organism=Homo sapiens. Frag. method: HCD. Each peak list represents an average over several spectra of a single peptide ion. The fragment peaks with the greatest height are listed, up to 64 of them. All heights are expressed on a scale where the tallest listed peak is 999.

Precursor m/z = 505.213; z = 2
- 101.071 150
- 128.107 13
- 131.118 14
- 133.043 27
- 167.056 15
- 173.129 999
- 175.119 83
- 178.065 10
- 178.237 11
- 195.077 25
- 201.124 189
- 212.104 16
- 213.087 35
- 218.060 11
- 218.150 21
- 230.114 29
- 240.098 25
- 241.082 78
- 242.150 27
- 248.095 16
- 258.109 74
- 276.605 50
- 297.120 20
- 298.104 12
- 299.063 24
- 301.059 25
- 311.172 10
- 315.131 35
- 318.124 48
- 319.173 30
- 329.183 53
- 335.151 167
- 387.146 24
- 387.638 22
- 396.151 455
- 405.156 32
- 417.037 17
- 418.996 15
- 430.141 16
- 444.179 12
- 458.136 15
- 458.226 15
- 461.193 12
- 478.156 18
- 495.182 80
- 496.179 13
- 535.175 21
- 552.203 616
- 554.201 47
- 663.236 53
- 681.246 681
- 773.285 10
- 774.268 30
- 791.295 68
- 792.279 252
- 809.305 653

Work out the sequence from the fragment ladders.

In neutral form, the 2+ precursor at m/z 505.213 has a mass of 1008.411 Da.

The y series goes from the C-terminus, and its starting value is water plus a proton (19.018):
y1 175.119: +156.101 = R
y(n) 335.151: +160.032 = possibly C + G (order not shown)
y(n) 495.182: +160.031 = possibly C + G (order not shown)
y(n) 552.203: +57.021 = G
y(n) 681.246: +129.043 = E
y(n) 809.305: +128.059 = Q
From the final y ion to the whole peptide (MH+): 200.11 = possibly L/I + S, or T + V (order not shown)

b ladder (N-terminus first), start = proton (1.007):
b2 201.124: +200.117 = possibly L/I + S, or T + V (order not shown)
b3 329.183: +128.059 = Q
b4 458.226: +129.043 = E

Sequence with mass gaps: (200.117 Da)QEG(160.031 Da)(160.032 Da)R.

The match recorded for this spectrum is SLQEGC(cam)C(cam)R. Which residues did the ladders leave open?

The gap of 200.117 is SL, calculated 200.116.
The gap of 160.031 is C(cam), calculated 160.031.
The gap of 160.032 is C(cam), calculated 160.031.
Total: 1008.412 Da calculated, 1008.411 Da from the precursor.

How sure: high, 99%
What each peak is: 101.071 imm. Q, 133.043 imm. C(cam), 173.129 a2, 175.119 y1, 201.124 b2, 218.060 int GC(cam), 230.114 int QE-CO, 240.098 int QE-H2O, 242.150 int LQ, 258.109 int QE, 276.605 y4++, 297.120 int QEG-H2O, 311.172 b3-H2O, 315.131 int QEG, 318.124 y2-NH3, 329.183 b3, 335.151 y2, 396.151 y6-H2O++, 405.156 y6++, 458.226 b4, 478.156 y3-NH3, 495.182 y3, 496.179 y3 M+1, 535.175 y4-NH3, 552.203 y4, 663.236 y5-H2O, 681.246 y5, 791.295 y6-H2O, 792.279 y6-NH3, 809.305 y6